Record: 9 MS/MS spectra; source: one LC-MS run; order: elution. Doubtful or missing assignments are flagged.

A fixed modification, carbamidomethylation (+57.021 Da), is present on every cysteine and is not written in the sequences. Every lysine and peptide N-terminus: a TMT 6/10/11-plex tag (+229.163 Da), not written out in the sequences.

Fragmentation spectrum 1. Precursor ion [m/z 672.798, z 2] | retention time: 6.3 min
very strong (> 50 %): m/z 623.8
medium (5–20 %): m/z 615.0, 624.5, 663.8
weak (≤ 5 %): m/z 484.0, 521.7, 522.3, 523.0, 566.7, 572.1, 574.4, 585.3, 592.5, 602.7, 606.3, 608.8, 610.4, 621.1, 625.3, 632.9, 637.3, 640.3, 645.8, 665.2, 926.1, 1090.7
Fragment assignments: 637.3 (y5), 610.4 (b4-H3PO4), 623.8 (precursor-H3PO4^2+), 663.8 (precursor-H2O^2+)
Match: HS[Phospho]SSYNQGR - toss-up; HSS[Phospho]SYNQGR - long shot; HSSS[Phospho]YNQGR - long shot
Localization is not certain.

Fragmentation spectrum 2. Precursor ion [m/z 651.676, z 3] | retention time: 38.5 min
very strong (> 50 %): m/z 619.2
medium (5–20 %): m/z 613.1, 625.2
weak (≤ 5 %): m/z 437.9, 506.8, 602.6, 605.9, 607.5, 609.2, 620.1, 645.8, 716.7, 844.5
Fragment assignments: 645.8 (y6), 716.7 (y7 +A), 437.9 (b4-H3PO4^2+), 619.2 (precursor-H3PO4^3+)
Match: KSMS[Phospho]HQAAIASQR - toss-up; KS[Phospho]MSHQAAIASQR - toss-up
Localization is not certain.

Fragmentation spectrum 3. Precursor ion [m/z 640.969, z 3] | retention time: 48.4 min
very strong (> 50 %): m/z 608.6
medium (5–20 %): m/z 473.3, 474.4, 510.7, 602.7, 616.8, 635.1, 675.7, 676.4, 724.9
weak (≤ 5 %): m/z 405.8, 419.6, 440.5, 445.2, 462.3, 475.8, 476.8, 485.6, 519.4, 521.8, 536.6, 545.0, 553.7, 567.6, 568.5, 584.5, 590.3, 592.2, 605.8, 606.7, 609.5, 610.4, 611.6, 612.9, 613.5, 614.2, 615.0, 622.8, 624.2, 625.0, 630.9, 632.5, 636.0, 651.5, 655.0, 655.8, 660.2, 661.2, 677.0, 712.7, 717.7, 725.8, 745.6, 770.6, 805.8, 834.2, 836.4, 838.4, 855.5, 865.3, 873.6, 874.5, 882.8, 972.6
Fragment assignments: 473.3 (y2 +PK), 655.0 (y9^2+), 613.5 (b3 +MHD), 724.9 (b10^2+), 873.6 (y6-H3PO4), 605.8 (y9-H3PO4^2+), 553.7 (b8-H3PO4^2+), 608.6 (precursor-H3PO4^3+), 874.5 (y6-H3PO4 M+1)
Match: MHDSHLSS[Phospho]DEPK - likely; MHDSHLS[Phospho]SDEPK - long shot
Localization is not certain.

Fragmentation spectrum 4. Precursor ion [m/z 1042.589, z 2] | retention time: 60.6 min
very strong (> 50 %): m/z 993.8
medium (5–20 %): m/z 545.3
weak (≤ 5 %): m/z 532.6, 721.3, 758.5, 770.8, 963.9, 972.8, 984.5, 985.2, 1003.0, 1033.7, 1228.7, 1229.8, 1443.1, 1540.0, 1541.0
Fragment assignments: 532.6 (y2 +KR), 758.5 (y4 +PE), 1540.0 (y9), 545.3 (b3 +VTD), 1228.7 (b8-H3PO4), 993.8 (precursor-H3PO4^2+), 1033.7 (precursor-H2O^2+), 1229.8 (b8-H3PO4 M+1), 1541.0 (y9 M+1)
Match: VTDGISKS[Phospho]PEKR - likely; VTDGIS[Phospho]KSPEKR - long shot
Localization is not certain.

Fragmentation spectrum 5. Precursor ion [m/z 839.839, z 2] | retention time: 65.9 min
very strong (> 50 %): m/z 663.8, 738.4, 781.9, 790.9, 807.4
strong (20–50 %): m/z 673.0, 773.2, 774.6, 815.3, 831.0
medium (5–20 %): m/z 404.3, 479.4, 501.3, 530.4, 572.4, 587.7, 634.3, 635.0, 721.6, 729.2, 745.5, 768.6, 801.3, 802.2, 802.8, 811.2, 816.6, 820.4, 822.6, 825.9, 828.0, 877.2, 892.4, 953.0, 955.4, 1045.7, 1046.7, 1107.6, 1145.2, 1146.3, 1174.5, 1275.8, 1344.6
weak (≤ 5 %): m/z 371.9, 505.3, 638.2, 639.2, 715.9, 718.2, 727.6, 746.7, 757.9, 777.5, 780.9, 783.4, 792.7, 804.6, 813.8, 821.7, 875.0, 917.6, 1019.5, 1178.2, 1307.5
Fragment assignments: 404.3 (y3 +S[Phospho]MS), 505.3 (y4 +T), 634.3 (y5 +E), 877.2 (y7 +DQ), 1107.6 (y9 +TE), 1307.5 (y11 +EA), 501.3 (b3 +AAE), 572.4 (b4 +A), 917.6 (b7 +TED), 1045.7 (b8 +Q), 1174.5 (b9 +E), 1275.8 (b10 +T), 1344.6 (b11-H3PO4), 790.9 (precursor-H3PO4^2+), 831.0 (precursor-H2O^2+), 1046.7 (b8 M+1)
Match: AAEATEDQETS[Phospho]MS - very likely; AAEATEDQET[Phospho]SMS - long shot
Localization is not certain.

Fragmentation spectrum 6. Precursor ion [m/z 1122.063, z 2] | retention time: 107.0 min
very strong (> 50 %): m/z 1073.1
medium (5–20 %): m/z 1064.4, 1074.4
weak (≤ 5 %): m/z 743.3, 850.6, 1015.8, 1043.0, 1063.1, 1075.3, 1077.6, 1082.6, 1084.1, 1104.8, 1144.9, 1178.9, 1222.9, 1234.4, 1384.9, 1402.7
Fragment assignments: 1015.8 (y6), 1402.7 (y9 +EEE), 1073.1 (precursor-H3PO4^2+)
Match: SES[Phospho]LDEEEKLELQR - toss-up; S[Phospho]ESLDEEEKLELQR - long shot
Localization is not certain.

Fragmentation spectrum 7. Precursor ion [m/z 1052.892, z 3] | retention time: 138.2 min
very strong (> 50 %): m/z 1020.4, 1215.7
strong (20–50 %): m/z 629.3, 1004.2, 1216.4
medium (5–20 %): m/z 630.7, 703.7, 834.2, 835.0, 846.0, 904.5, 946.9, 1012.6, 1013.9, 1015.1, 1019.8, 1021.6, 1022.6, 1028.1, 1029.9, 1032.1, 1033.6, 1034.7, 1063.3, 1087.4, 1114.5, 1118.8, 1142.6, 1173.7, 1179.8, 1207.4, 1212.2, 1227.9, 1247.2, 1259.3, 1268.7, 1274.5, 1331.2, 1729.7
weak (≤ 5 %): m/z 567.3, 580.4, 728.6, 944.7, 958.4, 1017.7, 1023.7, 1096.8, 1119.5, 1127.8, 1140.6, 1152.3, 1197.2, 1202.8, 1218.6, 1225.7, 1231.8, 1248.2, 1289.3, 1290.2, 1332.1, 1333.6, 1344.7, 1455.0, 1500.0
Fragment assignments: 834.2 (y5), 1019.8 (y16^2+), 1118.8 (y18^2+ +VV), 1215.7 (y20^2+ +PP), 1216.4 (b10), 629.3 (b5-H3PO4)
Match: TSAAS[Phospho]PPVVPSAEQPRPIVEEELSK - toss-up; TS[Phospho]AASPPVVPSAEQPRPIVEEELSK - long shot; T[Phospho]SAASPPVVPSAEQPRPIVEEELSK - long shot
Localization is not certain.

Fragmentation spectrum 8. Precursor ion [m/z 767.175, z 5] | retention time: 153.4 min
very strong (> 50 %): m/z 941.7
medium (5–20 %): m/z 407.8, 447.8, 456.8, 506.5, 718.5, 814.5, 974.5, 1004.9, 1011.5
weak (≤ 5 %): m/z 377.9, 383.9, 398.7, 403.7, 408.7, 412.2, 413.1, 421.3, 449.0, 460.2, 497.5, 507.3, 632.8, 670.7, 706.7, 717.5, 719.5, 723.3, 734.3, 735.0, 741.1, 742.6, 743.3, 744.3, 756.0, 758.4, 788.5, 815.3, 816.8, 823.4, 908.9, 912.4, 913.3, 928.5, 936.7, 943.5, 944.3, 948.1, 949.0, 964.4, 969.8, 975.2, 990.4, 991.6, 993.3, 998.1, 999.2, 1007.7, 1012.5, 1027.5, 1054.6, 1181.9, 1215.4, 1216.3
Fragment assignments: 460.2 (y4), 814.5 (y7 +PQE), 407.8 (y7^2+), 912.4 (b7), 456.8 (b7^2+), 1011.5 (b8 +V), 506.5 (b8^2+), 815.3 (y7 M+1), 1012.5 (b8 M+1)
Match: SPPDQSAVPNT[Phospho]PPST[Phospho]PVKLEEDLPQEPTSR - toss-up; SPPDQSAVPNT[Phospho]PPS[Phospho]TPVKLEEDLPQEPTSR - long shot; SPPDQSAVPNTPPS[Phospho]T[Phospho]PVKLEEDLPQEPTSR - long shot
Localization is not certain.

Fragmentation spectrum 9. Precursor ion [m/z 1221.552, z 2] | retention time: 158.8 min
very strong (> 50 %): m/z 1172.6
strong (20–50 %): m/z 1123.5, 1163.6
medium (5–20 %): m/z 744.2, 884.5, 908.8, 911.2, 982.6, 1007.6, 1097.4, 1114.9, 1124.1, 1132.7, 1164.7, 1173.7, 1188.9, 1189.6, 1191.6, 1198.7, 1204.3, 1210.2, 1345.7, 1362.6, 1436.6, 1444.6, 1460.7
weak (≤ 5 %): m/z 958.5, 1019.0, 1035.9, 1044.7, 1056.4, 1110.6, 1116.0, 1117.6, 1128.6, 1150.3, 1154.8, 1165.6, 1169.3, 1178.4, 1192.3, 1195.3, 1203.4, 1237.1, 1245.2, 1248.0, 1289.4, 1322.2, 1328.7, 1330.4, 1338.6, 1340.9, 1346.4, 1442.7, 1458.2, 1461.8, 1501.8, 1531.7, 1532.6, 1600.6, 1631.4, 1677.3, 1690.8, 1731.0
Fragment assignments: 744.2 (y6), 911.2 (y7 +S[Phospho]), 982.6 (y8 +A), 1097.4 (y9 +D), 1436.6 (y12 +PIE), 1345.7 (b10), 1460.7 (b11 +D), 1531.7 (b12 +A), 884.5 (y8-H3PO4), 1128.6 (y10-H3PO4), 1338.6 (y12-H3PO4), 1362.6 (b11-H3PO4), 1442.7 (b11-H2O), 1600.6 (b13-H3PO4), 1172.6 (precursor-H3PO4^2+), 1461.8 (b11 M+1), 1532.6 (b12 M+1)
Match: TPPSNLS[Phospho]PIEDAS[Phospho]PTEELR - toss-up; T[Phospho]PPSNLSPIEDAS[Phospho]PTEELR - long shot; TPPS[Phospho]NLSPIEDAS[Phospho]PTEELR - long shot
Localization is not certain.

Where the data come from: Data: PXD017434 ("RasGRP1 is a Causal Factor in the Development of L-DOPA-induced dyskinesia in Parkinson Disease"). The biological material was derived from Mus musculus. The study asks how striatal RasGRP1 contributes to L-DOPA-induced dyskinesia in a 6-hydroxydopamine lesioned mouse model of Parkinson disease. Striatum from wild type and RasGRP1 knockout mice treated with L-DOPA was analysed by TMT-labelled phosphoproteomics, with both genotypes multiplexed in each plex. The sample: material: striatum; treatment: L-DOPA; extract: phosphopeptide enrichment (Fe-NTA). Cleaved with trypsin. Data were collected with CID fragmentation on Orbitrap Fusion. Fragment tolerance: 0.5 m/z.